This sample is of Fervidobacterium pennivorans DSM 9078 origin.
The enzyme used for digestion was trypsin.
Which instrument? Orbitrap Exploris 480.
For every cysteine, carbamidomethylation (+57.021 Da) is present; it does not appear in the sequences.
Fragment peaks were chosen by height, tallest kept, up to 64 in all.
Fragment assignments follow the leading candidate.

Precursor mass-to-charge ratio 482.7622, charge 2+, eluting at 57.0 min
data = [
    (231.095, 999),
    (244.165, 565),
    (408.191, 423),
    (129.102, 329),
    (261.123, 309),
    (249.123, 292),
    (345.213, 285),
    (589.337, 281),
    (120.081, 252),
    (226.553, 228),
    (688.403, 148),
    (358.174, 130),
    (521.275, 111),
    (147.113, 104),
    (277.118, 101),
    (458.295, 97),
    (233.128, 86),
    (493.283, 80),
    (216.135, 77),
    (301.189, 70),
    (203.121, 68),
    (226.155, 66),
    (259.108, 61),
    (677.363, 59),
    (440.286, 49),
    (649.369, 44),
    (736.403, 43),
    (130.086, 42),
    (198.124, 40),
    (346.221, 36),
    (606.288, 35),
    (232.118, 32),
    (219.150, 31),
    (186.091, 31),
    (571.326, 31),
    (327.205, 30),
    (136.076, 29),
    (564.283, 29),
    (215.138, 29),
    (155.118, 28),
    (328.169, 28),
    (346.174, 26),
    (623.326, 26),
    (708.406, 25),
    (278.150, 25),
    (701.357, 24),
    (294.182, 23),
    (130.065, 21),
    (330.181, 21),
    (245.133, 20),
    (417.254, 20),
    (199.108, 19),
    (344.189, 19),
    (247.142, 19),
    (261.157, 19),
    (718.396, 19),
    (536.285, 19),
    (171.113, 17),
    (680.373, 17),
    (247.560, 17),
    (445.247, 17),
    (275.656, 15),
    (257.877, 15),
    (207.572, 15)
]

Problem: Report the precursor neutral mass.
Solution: First m/z − 1.00728, then × 2: 963.510 Da.

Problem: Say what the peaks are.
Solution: 147.11 -> y1 +K | 244.17 -> y2 +P | 345.21 -> y3 +T | 458.30 -> y4 +I | 589.34 -> y5 +M | 688.40 -> y6 +V | 277.12 -> b2 +EF | 129.10 -> y1-H2O | 130.09 -> y1-NH3 | 226.16 -> y2-H2O | 327.21 -> y3-H2O | 440.29 -> y4-H2O | 571.33 -> y5-H2O | 259.11 -> b2-H2O | 358.17 -> b3-H2O | 249.12 -> a2 | 445.25 -> internal VMIT | 120.08 -> Imm-F

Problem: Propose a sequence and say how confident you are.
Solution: EFVMITPK
How sure: confident, 99%

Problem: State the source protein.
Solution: Uncharacterized protein (Ferpe_0003, H9U9H3), residues 260 to 267.

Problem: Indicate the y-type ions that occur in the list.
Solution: y1, y2, y3, y4, y5 and y6.

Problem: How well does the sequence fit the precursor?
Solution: Expected m/z 482.7622; deviation -0.1 ppm.

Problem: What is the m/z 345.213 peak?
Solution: m/z 345.213: y3, the last 3 residues (TPK), charge 1+.